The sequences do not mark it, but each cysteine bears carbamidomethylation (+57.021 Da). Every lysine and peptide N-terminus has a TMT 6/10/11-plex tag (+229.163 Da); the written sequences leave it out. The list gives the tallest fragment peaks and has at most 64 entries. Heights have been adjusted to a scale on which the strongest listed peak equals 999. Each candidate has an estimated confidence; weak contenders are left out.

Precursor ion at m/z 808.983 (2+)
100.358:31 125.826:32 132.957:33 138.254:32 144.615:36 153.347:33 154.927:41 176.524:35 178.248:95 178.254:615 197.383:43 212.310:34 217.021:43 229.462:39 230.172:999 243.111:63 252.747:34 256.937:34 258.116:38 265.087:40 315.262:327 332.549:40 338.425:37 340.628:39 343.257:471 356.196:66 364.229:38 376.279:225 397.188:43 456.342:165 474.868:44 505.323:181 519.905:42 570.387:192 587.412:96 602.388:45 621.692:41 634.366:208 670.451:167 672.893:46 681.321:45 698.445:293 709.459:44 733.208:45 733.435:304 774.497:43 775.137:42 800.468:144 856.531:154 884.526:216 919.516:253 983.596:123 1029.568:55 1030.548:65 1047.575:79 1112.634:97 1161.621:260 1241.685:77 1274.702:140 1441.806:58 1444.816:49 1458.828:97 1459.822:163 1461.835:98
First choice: IINQWVEEK - confident
PTMs: only the fixed ones | Chemical formula: C69[13C]8H123N15[15N]2O20 | Theoretical neutral mass: 1615.9339 Da | Explained intensity: 68% | Cleavages seen: 8 of 8 | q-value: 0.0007 | Protein match: Proteinase inhibitor I4 serpin (Dhaf_0296, B8G0U4) | Position in protein: 180-188
Ions assigned: y1 376.279, y2 505.323, y3 634.366, y4 733.435, y5 919.516, y6 1047.575, y7 1161.621, y8 1274.702, b1 343.257, b2 456.342, b3 570.387, b4 698.445, b5 884.526, b6 983.596, b7 1112.634, b8 1241.685, y6-H2O 1029.568, y6-NH3 1030.548, a1 315.262, a4 670.451, a5 856.531, precursor-NH3(2+) 800.468, internal NQ 243.111, internal INQ 356.196, intact tag 230.172

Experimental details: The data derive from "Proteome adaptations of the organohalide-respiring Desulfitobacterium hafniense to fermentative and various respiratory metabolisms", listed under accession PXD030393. The sample under study is from Desulfitobacterium hafniense DCB-2. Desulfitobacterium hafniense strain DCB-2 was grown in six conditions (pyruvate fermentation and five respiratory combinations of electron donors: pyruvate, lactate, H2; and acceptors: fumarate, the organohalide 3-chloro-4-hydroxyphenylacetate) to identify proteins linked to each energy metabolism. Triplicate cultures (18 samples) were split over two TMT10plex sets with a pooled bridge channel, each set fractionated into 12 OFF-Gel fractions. Sample details: strain: DCB-2; material: cells; extract: OFF-Gel peptide fraction; fraction: 03. Proteins were subjected to digestion with trypsin. Instrument: Orbitrap Fusion Lumos, HCD.